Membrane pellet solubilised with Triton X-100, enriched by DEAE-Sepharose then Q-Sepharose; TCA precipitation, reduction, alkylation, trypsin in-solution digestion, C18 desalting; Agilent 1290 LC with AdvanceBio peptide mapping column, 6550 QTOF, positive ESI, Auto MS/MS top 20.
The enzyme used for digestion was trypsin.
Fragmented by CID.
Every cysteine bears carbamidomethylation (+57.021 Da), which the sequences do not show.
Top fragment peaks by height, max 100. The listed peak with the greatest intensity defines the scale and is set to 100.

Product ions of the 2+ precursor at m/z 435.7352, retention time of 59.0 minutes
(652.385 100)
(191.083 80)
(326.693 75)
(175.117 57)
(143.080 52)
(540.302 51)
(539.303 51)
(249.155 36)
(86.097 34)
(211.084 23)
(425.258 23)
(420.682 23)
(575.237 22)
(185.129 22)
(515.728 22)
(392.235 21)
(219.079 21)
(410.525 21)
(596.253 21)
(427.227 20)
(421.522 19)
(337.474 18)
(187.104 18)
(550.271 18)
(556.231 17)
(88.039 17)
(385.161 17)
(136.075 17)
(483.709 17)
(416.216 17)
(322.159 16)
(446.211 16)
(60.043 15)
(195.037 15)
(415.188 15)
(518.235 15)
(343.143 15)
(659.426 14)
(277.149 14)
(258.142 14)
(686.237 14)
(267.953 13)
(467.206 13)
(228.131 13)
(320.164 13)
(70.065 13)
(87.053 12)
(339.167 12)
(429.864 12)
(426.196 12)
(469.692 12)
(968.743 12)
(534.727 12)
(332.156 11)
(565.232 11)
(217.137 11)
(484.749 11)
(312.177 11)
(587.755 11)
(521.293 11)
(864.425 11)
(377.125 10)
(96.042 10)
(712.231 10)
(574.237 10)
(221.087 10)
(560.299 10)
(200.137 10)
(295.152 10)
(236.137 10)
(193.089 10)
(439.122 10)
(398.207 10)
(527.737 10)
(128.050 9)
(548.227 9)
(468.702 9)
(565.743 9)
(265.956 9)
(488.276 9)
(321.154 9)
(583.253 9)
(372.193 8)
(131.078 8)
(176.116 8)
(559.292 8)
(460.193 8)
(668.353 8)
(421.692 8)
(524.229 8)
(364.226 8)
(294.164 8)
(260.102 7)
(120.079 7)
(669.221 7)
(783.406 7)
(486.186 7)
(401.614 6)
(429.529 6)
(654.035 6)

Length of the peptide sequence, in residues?
Peptide length = 7 residues.

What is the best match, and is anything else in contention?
{"SMLNIHR": "95%"}

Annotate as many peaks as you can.
- a1+, 60.043
- immonium L/I, 86.097
- immonium N, 87.053
- y1+, 175.117
- a2+, 191.083
- b2+, 219.079
- y2-H2O+, 294.164
- y2-NH3+, 295.152
- y2+, 312.177
- y5++, 326.693
- y3+, 425.258
- precursor-NH3++, 427.227
- b4+, 446.211
- y4-H2O+, 521.293
- y4+, 539.303
- b5+, 559.292
- y5+, 652.385

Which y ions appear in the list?
y1, y2, y3, y4 and y5.

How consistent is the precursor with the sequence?
Theoretical m/z = 435.7344, thus error = +1.9 ppm.

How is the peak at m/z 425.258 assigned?
m/z 425.258, ion y3+, the last 3 residues (IHR), charge 1+.

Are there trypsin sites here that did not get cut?
Missed cleavages: none.